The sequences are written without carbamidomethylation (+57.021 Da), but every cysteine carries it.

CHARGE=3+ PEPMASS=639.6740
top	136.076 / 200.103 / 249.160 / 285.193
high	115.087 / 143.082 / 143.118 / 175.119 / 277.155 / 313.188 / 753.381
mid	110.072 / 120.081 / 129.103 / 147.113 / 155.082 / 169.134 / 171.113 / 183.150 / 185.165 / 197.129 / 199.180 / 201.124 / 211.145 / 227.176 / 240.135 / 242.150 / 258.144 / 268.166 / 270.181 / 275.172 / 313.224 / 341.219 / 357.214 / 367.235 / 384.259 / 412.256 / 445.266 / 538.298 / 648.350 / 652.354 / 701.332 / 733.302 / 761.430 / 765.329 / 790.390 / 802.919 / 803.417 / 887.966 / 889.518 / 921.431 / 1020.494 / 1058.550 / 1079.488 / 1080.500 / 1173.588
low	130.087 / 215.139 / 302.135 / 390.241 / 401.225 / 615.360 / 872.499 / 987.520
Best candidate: AAGLVSDLDADSGLTLSRR
Posterior probability: 0.90
Precursor error: +2.0 ppm
Bonds covered: 8 of 18
Measured neutral mass: 1916.000 Da
Peak annotations:
115.087,a(2)
143.082,b(2)
175.119,y(1)
200.103,b(3)
240.135,int SGL-H2O
242.150,int AGL
258.144,int SGL
270.181,int GLV
285.193,a(4)
302.135,int VSD
313.188,b(4)
341.219,int AGLV
357.214,int GLVS
384.259,a(5)
401.225,y(3)-NH3
412.256,b(5)
445.266,y(8)++
538.298,y(10)++
615.360,y(5)-NH3
652.354,y(12)++
753.381,y(14)++
802.919,y(15)++
803.417,y(15)++ isotope
872.499,y(8)-NH3
887.966,y(17)++
889.518,y(8)
987.520,y(9)-NH3
1173.588,y(11)-NH3

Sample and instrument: The material is from Homo sapiens. The sample: strain: HEK293T; material: cells; method: Q Exactive, data-dependent MS/MS. Digested with trypsin. Which fragmentation method? HCD.